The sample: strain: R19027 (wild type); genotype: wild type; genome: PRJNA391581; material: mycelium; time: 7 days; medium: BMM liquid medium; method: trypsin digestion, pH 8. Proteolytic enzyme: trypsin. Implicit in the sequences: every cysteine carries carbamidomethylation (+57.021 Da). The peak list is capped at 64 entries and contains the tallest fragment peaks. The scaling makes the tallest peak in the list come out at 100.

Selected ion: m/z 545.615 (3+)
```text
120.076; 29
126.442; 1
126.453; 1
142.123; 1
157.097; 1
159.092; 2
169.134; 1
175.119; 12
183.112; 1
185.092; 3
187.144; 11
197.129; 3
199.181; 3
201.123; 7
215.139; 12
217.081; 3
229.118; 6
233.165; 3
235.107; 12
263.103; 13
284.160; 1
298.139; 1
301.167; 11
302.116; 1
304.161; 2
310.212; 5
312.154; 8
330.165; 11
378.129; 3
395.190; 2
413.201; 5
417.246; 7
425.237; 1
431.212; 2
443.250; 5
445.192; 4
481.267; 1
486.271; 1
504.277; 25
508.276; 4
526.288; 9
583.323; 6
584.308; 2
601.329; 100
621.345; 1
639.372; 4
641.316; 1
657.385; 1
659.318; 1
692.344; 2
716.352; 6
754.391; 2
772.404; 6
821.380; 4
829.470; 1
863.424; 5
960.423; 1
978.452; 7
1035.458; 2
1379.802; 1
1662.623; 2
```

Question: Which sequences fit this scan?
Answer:
1) LTIDTIDFDPSLER	0.99

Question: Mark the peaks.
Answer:
internal PS-CO	157.097
y1	175.119
internal SL-H2O	183.112
internal PS	185.092
a2	187.144
b2-H2O	197.129
internal SL	201.123
b2	215.139
internal DT	217.081
internal ID	229.118
internal DF-CO	235.107
internal DF	263.103
y5^2	301.167
y2	304.161
b3-H2O	310.212
internal TID-H2O	312.154
internal TID	330.165
internal DFD	378.129
internal DPSL	413.201
y3	417.246
b4-H2O	425.237
internal TIDT	431.212
b4	443.250
internal DTID	445.192
y4-H2O	486.271
y4	504.277
b5-H2O	526.288
y5-H2O	583.323
y5-NH3	584.308
y5	601.329
b6-H2O	639.372
b6	657.385
y6	716.352
b7-H2O	754.391
b7	772.404
y7	863.424
y8	978.452

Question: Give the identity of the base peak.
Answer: m/z 601.329 is due to y5, that is, the last 5 residues (PSLER), charge 1+.

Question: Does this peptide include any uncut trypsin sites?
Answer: Missed cleavages: none.

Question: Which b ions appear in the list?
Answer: b2, b4, b6 and b7.

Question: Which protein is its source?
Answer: Structural maintenance of chromosomes protein (SMACR_04013, A0A8S8ZMK8), residues 626 to 639.